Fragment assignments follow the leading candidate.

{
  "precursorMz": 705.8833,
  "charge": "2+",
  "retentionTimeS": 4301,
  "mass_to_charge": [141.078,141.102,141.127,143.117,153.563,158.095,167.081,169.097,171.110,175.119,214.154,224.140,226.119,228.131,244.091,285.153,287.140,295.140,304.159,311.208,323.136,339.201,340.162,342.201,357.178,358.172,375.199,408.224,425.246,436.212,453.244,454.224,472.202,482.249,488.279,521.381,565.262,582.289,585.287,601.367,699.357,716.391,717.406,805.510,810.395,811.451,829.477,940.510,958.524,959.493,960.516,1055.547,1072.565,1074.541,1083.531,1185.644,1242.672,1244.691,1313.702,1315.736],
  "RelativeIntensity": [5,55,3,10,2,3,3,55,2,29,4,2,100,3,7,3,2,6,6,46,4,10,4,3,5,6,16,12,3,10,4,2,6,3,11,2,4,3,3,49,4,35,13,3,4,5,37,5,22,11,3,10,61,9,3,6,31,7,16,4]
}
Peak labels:
| m/z | ion |
|---|---|
| 175.119 | y1 |
| 304.159 | y2 |
| 375.199 | y3 |
| 488.279 | y4 |
| 601.367 | y5 |
| 716.391 | y6 |
| 829.477 | y7 |
| 958.524 | y8 |
| 1072.565 | y9 |
| 1185.644 | y10 |
| 1242.672 | y11 |
| 1313.702 | y12 |
| 169.097 | b2 |
| 226.119 | b3 |
| 339.201 | b4 |
| 453.244 | b5 |
| 582.289 | b6 |
| 810.395 | b8 |
| 158.095 | y1-NH3 |
| 287.140 | y2-NH3 |
| 358.172 | y3-NH3 |
| 699.357 | y6-NH3 |
| 940.510 | y8-H2O |
| 1055.547 | y9-NH3 |
| 436.212 | b5-NH3 |
| 565.262 | b6-NH3 |
| 141.102 | a2 |
| 311.208 | a4 |
| 244.091 | int. NE |
| 285.153 | int. GIN |
| 342.201 | int. LDL |
| 357.178 | int. INE |
| 472.202 | int. NELD |
Candidates:
1. PAGINELDLIAER: 99%
Calculated mass: 1409.7514 Da | Precursor mass error: +0.4 ppm | Explained intensity: 83% | Cleavages seen: 12 of 12 | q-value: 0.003 | Protein match: Capsular polysaccharide biosynthesis protein Cps4E (cps4E, A0A0H2UNI5) | Organism: Streptococcus pneumoniae

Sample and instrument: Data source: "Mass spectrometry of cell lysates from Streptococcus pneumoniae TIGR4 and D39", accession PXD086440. The study's record names Streptococcus pneumoniae TIGR4 and Streptococcus pneumoniae D39. Digested with trypsin. How were the spectra acquired? On Q Exactive HF, using HCD.